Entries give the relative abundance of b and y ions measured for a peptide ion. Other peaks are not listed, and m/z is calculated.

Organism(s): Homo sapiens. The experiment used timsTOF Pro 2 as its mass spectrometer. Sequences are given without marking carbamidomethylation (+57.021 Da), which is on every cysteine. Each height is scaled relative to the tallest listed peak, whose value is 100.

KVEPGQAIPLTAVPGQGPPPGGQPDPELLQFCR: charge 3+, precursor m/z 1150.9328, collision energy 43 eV
1586.890,11 = b_16;
1314.666,81 = y_25++;
1304.757,86 = b_13;
1274.620,28 = y_10;
1209.597,52 = y_23++;
1159.073,61 = y_22++;
1123.555,65 = y_21++;
1089.089,52 = b_23++;
1074.021,100 = y_20++;
1062.540,48 = y_8;
1033.604,43 = b_10;
996.983,76 = y_18++;
932.954,97 = y_17++;
919.512,54 = b_19++;
904.443,71 = y_16++;
870.986,62 = b_18++;
836.445,46 = y_6;
823.467,36 = b_8;
822.459,80 = b_17++;
723.361,61 = y_5;
639.346,58 = b_6;
637.814,43 = y_10++;
610.277,45 = y_4;
603.348,78 = b_12++;
482.218,89 = y_3;
357.213,81 = b_3;
335.150,54 = y_2

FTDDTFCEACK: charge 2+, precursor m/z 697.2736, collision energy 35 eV
1246.471,42 = y_10;
1145.424,47 = y_9;
1030.397,32 = y_8;
915.370,78 = y_7;
814.322,40 = y_6;
667.254,46 = y_5;
507.223,42 = y_4;
479.177,38 = b_4;
307.143,100 = y_2;
249.123,52 = b_2

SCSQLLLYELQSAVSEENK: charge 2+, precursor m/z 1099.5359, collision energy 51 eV
1233.596,49 = y_11;
1207.603,16 = b_10;
1104.553,40 = y_10;
1094.519,100 = b_9;
991.469,44 = y_9;
965.476,37 = b_8;
863.411,45 = y_8;
802.413,89 = b_7;
705.341,72 = y_6;
689.329,79 = b_6;
606.273,35 = y_5;
576.245,58 = b_5

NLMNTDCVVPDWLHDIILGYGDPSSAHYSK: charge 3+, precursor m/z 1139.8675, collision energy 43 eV
1285.140,52 = y_23++;
1268.554,43 = y_12;
1235.605,44 = y_22++;
1211.533,100 = y_11;
1185.567,42 = b_20++;
1137.545,64 = y_20++;
1048.469,76 = y_10;
962.440,71 = b_16++;
948.391,50 = b_8;
876.421,45 = y_8;
849.323,52 = b_7;
747.865,48 = y_14++;
574.265,40 = b_5;
534.267,45 = y_4;
473.218,67 = b_4

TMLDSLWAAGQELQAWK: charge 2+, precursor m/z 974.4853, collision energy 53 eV
1602.791,28 = y_14;
1400.732,21 = y_12;
1287.648,46 = y_11;
1174.556,32 = b_11;
1101.569,94 = y_10;
1030.532,100 = y_9;
959.495,64 = y_8;
918.439,28 = b_8;
902.473,44 = y_7;
847.402,44 = b_7;
774.414,44 = y_6;
661.323,39 = b_6;
645.372,39 = y_5;
548.238,47 = b_5;
532.288,60 = y_4;
461.206,61 = b_4;
404.229,90 = y_3;
346.180,34 = b_3;
333.192,47 = y_2;
233.095,72 = b_2

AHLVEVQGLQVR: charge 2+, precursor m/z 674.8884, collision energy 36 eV
1140.674,66 = y_10;
1027.589,54 = y_9;
928.521,73 = y_8;
700.410,42 = y_6;
572.352,58 = y_5;
550.298,52 = b_5;
322.187,64 = b_3;
274.187,100 = y_2

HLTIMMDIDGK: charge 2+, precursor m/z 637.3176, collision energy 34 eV
1136.569,46 = y_10;
1070.501,13 = b_9;
1023.485,87 = y_9;
955.474,34 = b_8;
842.390,41 = b_7;
809.353,59 = y_7;
678.313,91 = y_6;
596.323,18 = b_5;
547.272,50 = y_5;
352.198,74 = b_3;
251.150,100 = b_2

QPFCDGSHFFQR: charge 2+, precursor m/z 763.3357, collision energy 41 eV
1351.552,54 = b_11;
1300.553,17 = y_10;
1153.484,30 = y_9;
993.454,43 = y_8;
878.427,55 = y_7;
821.405,53 = y_6;
734.373,99 = y_5;
597.314,84 = y_4;
450.246,94 = y_3;
373.187,100 = b_3

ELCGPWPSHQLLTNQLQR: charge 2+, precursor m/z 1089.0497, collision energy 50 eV
1633.779,17 = b_14;
1434.781,45 = y_12;
985.579,100 = y_8;
927.403,44 = b_8;
872.495,80 = y_7;
759.411,82 = y_6;
658.363,8 = y_5

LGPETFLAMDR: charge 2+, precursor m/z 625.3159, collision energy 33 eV
1136.541,28 = y_10;
1079.519,28 = y_9;
982.466,46 = y_8;
853.424,79 = y_7;
752.376,27 = y_6;
645.324,60 = b_6;
605.308,100 = y_5;
498.256,47 = b_5;
492.223,78 = y_4;
421.186,38 = y_3;
397.208,4 = b_4;
290.146,42 = y_2;
268.166,28 = b_3

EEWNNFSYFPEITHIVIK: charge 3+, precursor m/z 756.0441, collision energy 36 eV
1196.704,15 = y_10;
1070.421,32 = b_8;
1049.635,53 = y_9;
1004.520,38 = y_16++;
952.583,49 = y_8;
907.358,25 = b_7;
823.540,45 = y_7;
820.326,45 = b_6;
797.437,56 = y_13++;
723.903,95 = y_12++;
710.456,47 = y_6;
673.258,32 = b_5;
525.321,65 = y_9++;
445.172,44 = b_3;
359.265,100 = y_3;
259.092,57 = b_2

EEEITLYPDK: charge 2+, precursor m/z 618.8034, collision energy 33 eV
978.514,23 = y_8;
849.472,79 = y_7;
736.388,37 = y_6;
635.340,78 = y_5;
522.256,34 = y_4;
388.135,36 = b_3;
359.193,100 = y_3;
262.140,25 = y_2;
259.092,43 = b_2

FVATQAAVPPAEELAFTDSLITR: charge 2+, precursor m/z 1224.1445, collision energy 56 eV
1659.859,92 = y_15;
1562.806,42 = y_14;
1136.631,41 = y_10;
1023.547,58 = y_9;
952.510,34 = y_8;
885.483,14 = b_9;
805.441,41 = y_7;
788.430,59 = b_8;
689.362,74 = b_7;
618.325,61 = b_6;
589.367,61 = y_5;
389.251,100 = y_3